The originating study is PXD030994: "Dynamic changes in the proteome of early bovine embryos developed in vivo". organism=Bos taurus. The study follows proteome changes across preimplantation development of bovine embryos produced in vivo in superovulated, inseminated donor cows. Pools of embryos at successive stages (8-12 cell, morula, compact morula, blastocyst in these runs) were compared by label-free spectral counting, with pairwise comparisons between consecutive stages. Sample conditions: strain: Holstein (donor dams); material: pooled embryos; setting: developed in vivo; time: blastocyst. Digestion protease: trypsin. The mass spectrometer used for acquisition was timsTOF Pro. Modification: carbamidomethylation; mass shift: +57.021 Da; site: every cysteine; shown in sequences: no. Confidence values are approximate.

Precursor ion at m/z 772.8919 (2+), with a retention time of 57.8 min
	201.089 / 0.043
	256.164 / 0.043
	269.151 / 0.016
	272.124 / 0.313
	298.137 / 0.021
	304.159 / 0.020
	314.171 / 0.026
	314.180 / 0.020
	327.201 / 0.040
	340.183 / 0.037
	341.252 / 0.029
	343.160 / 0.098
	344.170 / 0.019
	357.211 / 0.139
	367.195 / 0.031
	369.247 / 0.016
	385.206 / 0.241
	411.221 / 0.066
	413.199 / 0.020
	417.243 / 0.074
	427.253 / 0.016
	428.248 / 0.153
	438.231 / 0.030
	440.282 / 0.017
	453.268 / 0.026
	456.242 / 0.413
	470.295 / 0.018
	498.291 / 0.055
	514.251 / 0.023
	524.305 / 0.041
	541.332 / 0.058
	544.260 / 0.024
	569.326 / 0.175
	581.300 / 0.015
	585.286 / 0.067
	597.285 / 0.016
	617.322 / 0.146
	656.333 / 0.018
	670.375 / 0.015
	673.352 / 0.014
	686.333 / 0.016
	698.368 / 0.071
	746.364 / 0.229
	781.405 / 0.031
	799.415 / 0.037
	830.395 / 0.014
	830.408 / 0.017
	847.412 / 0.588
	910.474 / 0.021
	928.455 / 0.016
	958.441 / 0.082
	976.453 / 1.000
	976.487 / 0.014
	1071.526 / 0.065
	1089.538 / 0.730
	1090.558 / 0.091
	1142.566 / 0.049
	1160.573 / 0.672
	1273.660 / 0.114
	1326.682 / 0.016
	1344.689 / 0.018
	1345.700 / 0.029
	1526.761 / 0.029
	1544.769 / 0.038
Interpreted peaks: y8 976.45; y9 1089.54; y10 1160.57; y7 847.41; b5 456.24; b3 272.12; b4 385.21; y6 746.36; b6 569.33; a5 428.25; y5 617.32; a4 357.21; y11 1273.66; y8-H2O 958.44; y3 417.24; b7 698.37; y9-H2O 1071.53; a6 541.33; y10-H2O 1142.57; b2 201.09; int(ALA) 256.16; p 1544.77; b8 799.42; b4-H2O 367.20; b8-H2O 781.41; b5-H2O 438.23; y12+i 1345.70; int(EAL) 314.17; y2 304.16; y12 1344.69; int(LAIE) 427.25; int(ALAI) 369.25; b9 928.46; y12-H2O 1326.68; a7 670.38
Rank 1: AEALAIETEAELER (confidence 0.99)
Elemental formula: C65H109N17O26
Calculated mass: 1543.7730 Da
Protein match: Major vault protein (MVP, Q3SYU9)
Residues: 748-761
Protein's organism: Bos taurus
Residues the ladder does not order: A1-E2, A10-E11, E13-R14